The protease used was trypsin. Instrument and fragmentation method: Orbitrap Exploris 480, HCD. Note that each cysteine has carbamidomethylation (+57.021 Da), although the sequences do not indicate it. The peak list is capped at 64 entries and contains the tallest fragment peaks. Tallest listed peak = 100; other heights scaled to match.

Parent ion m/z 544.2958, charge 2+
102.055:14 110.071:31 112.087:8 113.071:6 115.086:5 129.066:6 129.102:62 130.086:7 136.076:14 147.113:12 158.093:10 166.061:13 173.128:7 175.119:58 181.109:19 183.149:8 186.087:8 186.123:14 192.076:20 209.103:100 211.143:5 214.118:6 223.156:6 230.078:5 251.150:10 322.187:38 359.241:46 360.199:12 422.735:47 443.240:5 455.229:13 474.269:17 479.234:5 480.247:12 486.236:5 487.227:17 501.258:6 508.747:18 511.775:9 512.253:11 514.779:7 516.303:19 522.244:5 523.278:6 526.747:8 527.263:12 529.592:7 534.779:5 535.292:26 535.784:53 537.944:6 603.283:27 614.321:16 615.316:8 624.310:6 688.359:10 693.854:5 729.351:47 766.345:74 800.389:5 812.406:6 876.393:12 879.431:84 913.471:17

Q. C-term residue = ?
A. Arginine, R.

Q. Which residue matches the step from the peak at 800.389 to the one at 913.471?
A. Here the gap is 113.082, a match for leucine or isoleucine (L/I) with its residue mass of 113.084.

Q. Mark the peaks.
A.
* 175.119 = y1+
* 359.241 = y3+
* 474.269 = y4+
* 688.359 = y6+
* 422.735 = y7++
* 480.247 = y8++
* 614.321 = b5+
* 729.351 = b6+
* 800.389 = b7+
* 913.471 = b8+
* 158.093 = y1-NH3+
* 535.292 = prec-H2O++
* 535.784 = prec-NH3++
* 112.087 = immonium R-NH3

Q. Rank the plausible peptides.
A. KDRVDDALR, confident, 99%

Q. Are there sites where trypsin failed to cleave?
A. 2, on the C-terminal side of K1 and R3.

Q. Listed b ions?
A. b5, b6, b7 and b8.

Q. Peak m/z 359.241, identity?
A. The peak at m/z 359.241 is assigned to y3+, which represents the last 3 residues (ALR), charge 1+.